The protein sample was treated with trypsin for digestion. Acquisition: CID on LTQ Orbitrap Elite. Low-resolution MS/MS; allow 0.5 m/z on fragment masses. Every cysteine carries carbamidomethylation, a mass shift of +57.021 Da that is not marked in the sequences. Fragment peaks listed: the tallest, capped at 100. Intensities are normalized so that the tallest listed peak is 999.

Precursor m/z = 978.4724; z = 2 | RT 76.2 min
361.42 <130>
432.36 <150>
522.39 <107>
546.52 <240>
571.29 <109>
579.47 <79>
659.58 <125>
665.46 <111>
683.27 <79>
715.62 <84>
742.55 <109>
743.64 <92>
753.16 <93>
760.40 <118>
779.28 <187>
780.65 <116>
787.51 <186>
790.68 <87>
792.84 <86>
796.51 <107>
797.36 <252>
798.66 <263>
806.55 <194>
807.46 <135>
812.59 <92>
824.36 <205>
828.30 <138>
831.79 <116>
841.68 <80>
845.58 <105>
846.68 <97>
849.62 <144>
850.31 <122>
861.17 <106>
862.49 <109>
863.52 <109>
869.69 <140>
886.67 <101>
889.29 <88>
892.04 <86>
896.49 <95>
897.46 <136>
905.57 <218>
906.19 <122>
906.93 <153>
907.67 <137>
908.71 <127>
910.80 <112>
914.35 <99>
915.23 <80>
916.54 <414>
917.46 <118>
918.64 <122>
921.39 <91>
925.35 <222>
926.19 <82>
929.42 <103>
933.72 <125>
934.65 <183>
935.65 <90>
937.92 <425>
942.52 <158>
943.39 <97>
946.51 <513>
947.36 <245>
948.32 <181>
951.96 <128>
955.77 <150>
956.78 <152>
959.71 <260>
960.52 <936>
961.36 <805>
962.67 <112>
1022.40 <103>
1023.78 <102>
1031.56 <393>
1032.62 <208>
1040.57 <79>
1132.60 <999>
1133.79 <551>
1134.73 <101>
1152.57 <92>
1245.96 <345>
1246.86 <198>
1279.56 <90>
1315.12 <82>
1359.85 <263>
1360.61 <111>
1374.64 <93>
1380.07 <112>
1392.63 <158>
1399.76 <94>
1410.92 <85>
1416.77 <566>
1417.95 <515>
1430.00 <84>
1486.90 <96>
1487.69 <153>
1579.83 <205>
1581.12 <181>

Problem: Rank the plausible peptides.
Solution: M[Oxidation]AGTYGNLTDEQINALTK, probability 99%

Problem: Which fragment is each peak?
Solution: 1132.60 y10, 1416.77 y13, 1133.79 y10 M+1, 1417.95 y13 M+1, 916.54 y8, 1031.56 y9, 1359.85 y12, 925.35 b9, 1032.62 y9 M+1, 824.36 b8, 1579.83 y14, 787.51 y7, 1392.63 b13-H2O, 432.36 y4, 869.69 y16++, 361.42 y3, 659.58 y6, 917.46 y8 M+1, 1022.40 b10-H2O, 1399.76 y13-NH3, 1279.56 b12-H2O, 926.19 b9 M+1, 683.27 a7, 579.47 b6-H2O, 1040.57 b10

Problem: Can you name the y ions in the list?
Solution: y3, y4, y6, y7, y8, y9, y10, y12, y13, y14 and y16.

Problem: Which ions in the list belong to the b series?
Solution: b8, b9 and b10.

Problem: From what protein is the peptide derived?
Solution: Cytochrome c oxidase subunit 2 (HNR31_000893, A0A7V9Z538), residues 330 to 347.